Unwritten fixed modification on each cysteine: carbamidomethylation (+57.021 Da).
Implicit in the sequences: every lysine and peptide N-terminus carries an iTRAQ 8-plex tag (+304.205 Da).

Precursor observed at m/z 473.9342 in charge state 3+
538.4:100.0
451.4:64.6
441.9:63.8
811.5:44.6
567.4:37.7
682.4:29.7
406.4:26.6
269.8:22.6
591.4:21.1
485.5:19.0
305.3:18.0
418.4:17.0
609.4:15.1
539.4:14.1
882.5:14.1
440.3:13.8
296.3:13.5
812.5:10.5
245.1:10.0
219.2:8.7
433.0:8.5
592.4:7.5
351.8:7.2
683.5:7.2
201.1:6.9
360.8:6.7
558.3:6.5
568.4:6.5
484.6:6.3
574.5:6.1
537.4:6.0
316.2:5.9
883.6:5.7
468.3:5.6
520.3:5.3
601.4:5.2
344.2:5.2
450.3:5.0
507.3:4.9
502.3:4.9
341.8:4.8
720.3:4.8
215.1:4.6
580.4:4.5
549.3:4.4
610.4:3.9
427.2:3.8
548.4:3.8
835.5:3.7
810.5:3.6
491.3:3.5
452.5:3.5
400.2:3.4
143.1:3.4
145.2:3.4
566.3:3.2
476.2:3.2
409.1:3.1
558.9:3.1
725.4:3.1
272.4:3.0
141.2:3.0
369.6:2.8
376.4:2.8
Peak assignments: 269.8: y(2)^2+ | 305.3: y(3)^2+ | 406.4: b(4)^2+ | 418.4: y(5)-H2O^2+ | 433.0: b(5)-H2O^2+ | 440.3: a(1) | 441.9: b(5)^2+ | 451.4: y(1) | 452.5: y(1) isotope | 485.5: b(6)^2+ | 538.4: y(2) | 567.4: b(2) | 568.4: b(2) isotope | 591.4: y(3)-H2O | 609.4: y(3) | 610.4: y(3) isotope | 682.4: b(3) | 683.5: b(3) isotope | 811.5: b(4) | 812.5: b(4) isotope | 835.5: y(5)-H2O | 882.5: b(5) | 883.6: b(5) isotope
Peptide call: YVDEASK (99%)
Mods: only the fixed ones
Molecular formula: C49[13C]14H102N14[15N]2O20
Explained intensity: 72%
Backbone bonds with an ion: 5 of 6
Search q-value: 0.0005
Observed mass: 1418.781 Da
Stretches of unproven order: Y1-V2

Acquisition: The origin of the sample is Rattus rattus. Experimental condition: material: INS-1E insulinoma cells; strain: INS-1E. The digesting enzyme was trypsin. Mass spectrometer LTQ Orbitrap Velos, fragmentation CID. MS2 resolution: low (0.5 m/z tolerance).